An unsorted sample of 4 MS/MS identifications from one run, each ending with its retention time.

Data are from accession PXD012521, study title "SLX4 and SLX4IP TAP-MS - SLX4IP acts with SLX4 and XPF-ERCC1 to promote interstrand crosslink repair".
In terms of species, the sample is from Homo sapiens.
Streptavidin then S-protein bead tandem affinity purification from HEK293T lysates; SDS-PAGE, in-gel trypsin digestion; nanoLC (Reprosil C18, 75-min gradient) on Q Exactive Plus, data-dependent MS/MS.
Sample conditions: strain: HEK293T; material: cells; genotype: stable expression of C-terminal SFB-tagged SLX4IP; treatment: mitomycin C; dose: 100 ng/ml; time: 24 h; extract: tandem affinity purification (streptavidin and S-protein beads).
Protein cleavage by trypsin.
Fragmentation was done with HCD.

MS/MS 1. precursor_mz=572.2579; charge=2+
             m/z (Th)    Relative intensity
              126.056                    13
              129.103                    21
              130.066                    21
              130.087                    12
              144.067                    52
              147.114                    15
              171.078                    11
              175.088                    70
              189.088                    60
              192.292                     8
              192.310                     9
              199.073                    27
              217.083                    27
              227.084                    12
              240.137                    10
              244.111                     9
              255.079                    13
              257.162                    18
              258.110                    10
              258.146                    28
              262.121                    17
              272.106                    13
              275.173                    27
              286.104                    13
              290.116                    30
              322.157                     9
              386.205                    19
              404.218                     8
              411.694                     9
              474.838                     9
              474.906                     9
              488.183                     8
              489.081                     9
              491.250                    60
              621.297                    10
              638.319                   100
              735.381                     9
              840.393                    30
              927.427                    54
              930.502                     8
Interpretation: DTSW[+15.9949]FSEQK
P(correct): 90%
Peak identities:
y1: 147.114
y2: 275.173
y3: 404.218
y4: 491.250
y5: 638.319
y6: 840.393
y7: 927.427
b2: 217.083
y1-H2O: 129.103
y1-NH3: 130.087
y2-H2O: 257.162
y2-NH3: 258.146
y3-H2O: 386.205
y5-NH3: 621.297
y6-H2O++: 411.694
b2-H2O: 199.073
b3-H2O: 286.104
b4-H2O: 488.183
a2: 189.088
internal-EQ: 258.110
internal-SW[+15.9949]-CO: 262.121
internal-SW[+15.9949]-H2O: 272.106
internal-SW[+15.9949]: 290.116
Elution time: 31.1 minutes

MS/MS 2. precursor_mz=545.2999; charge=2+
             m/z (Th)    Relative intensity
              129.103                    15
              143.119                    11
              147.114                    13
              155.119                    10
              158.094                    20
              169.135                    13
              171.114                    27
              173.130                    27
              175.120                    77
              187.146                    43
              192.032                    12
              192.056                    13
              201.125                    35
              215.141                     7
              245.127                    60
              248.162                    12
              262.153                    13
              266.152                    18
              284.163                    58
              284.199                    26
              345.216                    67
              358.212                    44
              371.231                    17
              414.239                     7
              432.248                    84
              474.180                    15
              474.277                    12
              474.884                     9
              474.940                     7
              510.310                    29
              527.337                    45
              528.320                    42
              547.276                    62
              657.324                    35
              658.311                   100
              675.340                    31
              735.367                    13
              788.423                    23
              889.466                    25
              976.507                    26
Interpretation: LSTIQN[+0.9840]SPTK
P(correct): 99%
Peak identities:
y1: 147.114
y2: 248.162
y3: 345.216
y4: 432.248
y5: 547.276
y6: 675.340
y7: 788.423
y8: 889.466
y9: 976.507
b2: 201.125
y1-H2O: 129.103
y4-H2O: 414.239
y6-H2O: 657.324
y6-NH3: 658.311
b3-H2O: 284.163
a2: 173.130
internal-TI-CO: 187.146
internal-TI: 215.141
Elution time: 14.1 minutes

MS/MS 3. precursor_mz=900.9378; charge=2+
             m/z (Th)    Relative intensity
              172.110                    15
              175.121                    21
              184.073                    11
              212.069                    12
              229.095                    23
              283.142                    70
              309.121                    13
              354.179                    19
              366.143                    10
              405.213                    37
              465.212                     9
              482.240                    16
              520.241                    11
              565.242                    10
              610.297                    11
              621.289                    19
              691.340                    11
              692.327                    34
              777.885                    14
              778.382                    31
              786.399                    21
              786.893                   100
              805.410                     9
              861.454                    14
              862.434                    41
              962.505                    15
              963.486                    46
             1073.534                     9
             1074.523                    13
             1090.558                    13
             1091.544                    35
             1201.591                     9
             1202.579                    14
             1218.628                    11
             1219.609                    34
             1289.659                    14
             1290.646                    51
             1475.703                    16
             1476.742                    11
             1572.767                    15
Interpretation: NNPGQAQQTGLATN[+0.9840]TER
P(correct): 99%
Peak identities:
y1: 175.121
y3: 405.213
y4: 520.241
y5: 621.289
y6: 692.327
y7: 805.410
y8: 862.434
y9: 963.486
y9++: 482.240
y10: 1091.544
y11: 1219.609
y12: 1290.646
y15: 1572.767
y15++: 786.893
b2: 229.095
y10-H2O: 1073.534
y10-NH3: 1074.523
y11-H2O: 1201.591
y11-NH3: 1202.579
y15-H2O++: 777.885
y15-NH3++: 778.382
b2-NH3: 212.069
b3-NH3: 309.121
b4-NH3: 366.143
b6-NH3: 565.242
internal-PGQ: 283.142
internal-PGQA: 354.179
internal-PGQAQQ: 610.297
Elution time: 18.3 minutes

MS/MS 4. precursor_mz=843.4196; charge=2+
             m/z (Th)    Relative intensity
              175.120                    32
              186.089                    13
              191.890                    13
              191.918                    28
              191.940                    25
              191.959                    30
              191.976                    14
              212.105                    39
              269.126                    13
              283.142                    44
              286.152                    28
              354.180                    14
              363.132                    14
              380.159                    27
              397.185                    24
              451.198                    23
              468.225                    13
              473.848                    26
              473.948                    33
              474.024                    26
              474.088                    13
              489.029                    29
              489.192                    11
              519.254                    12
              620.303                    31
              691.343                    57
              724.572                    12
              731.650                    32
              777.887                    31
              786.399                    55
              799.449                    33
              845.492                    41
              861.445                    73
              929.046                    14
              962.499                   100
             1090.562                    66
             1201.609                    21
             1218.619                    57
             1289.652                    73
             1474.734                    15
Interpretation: NPGQAQQTGLATNTER
P(correct): 99%
Peak identities:
y1: 175.120
y4: 519.254
y5: 620.303
y6: 691.343
y8: 861.445
y9: 962.499
y10: 1090.562
y11: 1218.619
y12: 1289.652
y14: 1474.734
y15++: 786.399
b2: 212.105
b3: 269.126
b4: 397.185
b5: 468.225
y2-H2O: 286.152
y15-NH3++: 777.887
b4-NH3: 380.159
b5-NH3: 451.198
internal-GQ: 186.089
internal-PGQ: 283.142
internal-PGQA: 354.180
Elution time: 15.5 minutes